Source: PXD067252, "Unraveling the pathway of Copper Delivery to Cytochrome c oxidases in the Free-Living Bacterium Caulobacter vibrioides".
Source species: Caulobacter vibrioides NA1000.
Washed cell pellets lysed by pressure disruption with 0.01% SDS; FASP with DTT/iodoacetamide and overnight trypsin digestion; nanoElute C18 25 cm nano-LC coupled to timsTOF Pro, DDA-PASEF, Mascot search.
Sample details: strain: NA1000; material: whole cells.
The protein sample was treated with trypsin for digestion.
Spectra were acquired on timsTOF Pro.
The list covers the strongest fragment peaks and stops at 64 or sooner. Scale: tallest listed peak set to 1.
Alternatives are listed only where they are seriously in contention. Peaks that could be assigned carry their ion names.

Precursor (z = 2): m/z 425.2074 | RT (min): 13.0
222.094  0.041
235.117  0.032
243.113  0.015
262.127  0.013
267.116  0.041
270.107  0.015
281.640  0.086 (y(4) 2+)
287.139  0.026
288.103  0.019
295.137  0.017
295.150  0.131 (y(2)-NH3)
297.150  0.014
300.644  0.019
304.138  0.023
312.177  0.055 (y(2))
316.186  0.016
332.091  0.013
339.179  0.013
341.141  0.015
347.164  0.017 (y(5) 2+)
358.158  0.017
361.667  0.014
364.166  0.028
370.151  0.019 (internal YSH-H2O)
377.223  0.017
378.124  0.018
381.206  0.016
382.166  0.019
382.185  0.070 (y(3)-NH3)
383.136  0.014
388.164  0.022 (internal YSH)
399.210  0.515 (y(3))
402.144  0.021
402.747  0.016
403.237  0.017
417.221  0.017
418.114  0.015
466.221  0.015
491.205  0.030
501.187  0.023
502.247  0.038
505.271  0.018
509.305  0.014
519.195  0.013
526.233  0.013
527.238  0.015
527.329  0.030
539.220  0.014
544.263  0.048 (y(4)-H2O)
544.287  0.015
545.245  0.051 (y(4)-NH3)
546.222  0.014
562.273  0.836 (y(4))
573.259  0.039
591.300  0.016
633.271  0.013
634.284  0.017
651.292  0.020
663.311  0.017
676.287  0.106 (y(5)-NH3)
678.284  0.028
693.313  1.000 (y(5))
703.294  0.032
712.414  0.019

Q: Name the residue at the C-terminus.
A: Arginine [R].

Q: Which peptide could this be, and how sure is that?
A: GVMYSHR
Reliability: secure, 99%

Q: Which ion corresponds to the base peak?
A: The identity of the m/z 693.313 peak is y(5): the last 5 residues (MYSHR), charge 1+.

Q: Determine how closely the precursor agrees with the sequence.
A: Since the calculated m/z is 425.2054, the error works out to +4.6 ppm.

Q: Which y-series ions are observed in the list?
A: y2, y3, y4 and y5.